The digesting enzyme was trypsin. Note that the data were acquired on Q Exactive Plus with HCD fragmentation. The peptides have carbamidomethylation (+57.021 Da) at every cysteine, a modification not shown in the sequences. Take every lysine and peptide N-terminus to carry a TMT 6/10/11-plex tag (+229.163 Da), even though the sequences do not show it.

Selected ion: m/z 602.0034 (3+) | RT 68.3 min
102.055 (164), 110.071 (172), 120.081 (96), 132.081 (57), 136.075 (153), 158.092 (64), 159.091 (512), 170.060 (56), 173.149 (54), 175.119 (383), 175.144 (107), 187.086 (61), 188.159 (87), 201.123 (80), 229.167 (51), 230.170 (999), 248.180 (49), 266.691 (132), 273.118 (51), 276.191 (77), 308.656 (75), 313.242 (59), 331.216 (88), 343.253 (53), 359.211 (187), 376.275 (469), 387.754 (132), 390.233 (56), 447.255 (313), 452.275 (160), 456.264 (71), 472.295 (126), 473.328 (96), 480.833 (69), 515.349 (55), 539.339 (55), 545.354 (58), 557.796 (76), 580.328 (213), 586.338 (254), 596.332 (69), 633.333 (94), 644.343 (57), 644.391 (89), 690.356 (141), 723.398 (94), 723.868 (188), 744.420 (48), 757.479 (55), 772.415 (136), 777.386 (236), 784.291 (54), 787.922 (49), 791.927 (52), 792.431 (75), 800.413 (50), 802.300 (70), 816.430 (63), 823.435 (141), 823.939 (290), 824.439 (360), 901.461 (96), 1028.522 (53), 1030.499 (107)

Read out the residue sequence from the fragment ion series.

The precursor, m/z 602.0034 with charge state 3+, has neutral mass 1802.988 Da.

b ladder, starting at 1.007 for a proton, read from the N-terminus:
b1 359.211: +358.204 = E with the terminal +229.16
b2 472.295: +113.084 = L/I
b3 586.338: +114.043 = N
b4 772.415: +186.077 = W
b5 901.461: +129.046 = E
b6 1030.499: +129.038 = E
Last b ion to whole peptide (MH+, less water): 755.49 = residues left unassigned

Reading, N- to C-terminus: ELNWEE(755.49 Da) (unresolved stretches are given as masses). Any L could be I.

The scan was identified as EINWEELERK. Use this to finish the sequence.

755.49 Da is LERK[TMT6plex], whose residues add up to 755.486.
Calculated mass 1802.993 Da; observed 1802.988 Da.

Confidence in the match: near certain, 99%
Fragment annotation: 230.170 [intact tag] | 159.091 [imm W] | 376.275 [y1] | 586.338 [b3] | 359.211 [b1] | 102.055 [imm E] | 452.275 [y5^2] | 772.415 [b4] | 387.754 [y4^2] | 266.691 [y2^2] | 472.295 [b2] | 1030.499 [b6] | 901.461 [b5] | 723.398 [y9^2] | 644.391 [y3-17] | 331.216 [y3^2] | 596.332 [p-17^3] | 515.349 [y2-17] | 757.479 [y4-17] | 744.420 [a4]